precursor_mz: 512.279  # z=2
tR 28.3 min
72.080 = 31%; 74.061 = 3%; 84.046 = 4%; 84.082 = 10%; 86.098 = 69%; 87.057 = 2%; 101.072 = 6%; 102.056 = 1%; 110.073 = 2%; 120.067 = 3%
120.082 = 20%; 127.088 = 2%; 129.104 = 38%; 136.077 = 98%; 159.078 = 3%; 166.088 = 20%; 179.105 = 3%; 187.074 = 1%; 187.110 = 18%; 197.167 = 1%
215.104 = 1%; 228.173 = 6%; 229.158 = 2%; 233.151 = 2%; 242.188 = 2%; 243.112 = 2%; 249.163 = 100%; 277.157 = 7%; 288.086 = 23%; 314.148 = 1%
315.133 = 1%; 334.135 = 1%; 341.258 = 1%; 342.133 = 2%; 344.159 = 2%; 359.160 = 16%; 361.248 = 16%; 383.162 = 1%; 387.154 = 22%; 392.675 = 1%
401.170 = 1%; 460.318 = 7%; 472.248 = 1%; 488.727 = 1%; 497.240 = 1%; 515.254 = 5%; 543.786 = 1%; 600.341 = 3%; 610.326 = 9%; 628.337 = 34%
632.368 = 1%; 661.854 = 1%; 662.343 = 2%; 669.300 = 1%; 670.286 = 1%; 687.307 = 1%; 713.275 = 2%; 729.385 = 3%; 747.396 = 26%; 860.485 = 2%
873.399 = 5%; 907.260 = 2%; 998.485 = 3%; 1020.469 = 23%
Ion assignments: 120.067: y1+ +T; 233.151: y2+ +L; 361.248: y3+ +K; 460.318: y4+ +V; 632.368: y6+ +GD; 747.396: y7+ +D; 860.485: y8+ +I; 277.157: b2+ +YI; 102.056: y1-H2O+; 729.385: y7-H2O+; 249.163: a2+; 187.110: int. DV-CO; 215.104: int. DV; 228.173: int. VK; 242.188: int. KL; 288.086: int. DGD; 341.258: int. VKL; 387.154: int. DGDV; 401.170: int. IDGD; 72.080: imm(V); 74.061: imm(T); 84.082: imm(K-NH3); 86.098: imm(L/I); 136.077: imm(Y)
Potential peptides:
1. YIDGDVKLT, 98%
Mods: none
Calculated mass: 1022.5284 Da
Matched intensity: 67%
Cleavages seen: 7 of 8
Protein: Glutathione S-transferase class-mu 26 kDa isozyme (P08515)
Protein positions: 58-66
Order taken from the database: G4-D5

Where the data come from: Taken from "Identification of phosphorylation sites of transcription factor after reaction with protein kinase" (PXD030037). The sample material stems from Malus domestica. Sample conditions: extract: in-gel chymotrypsin digest. Proteins were subjected to digestion with chymotrypsin. Acquisition instrument: Q Exactive.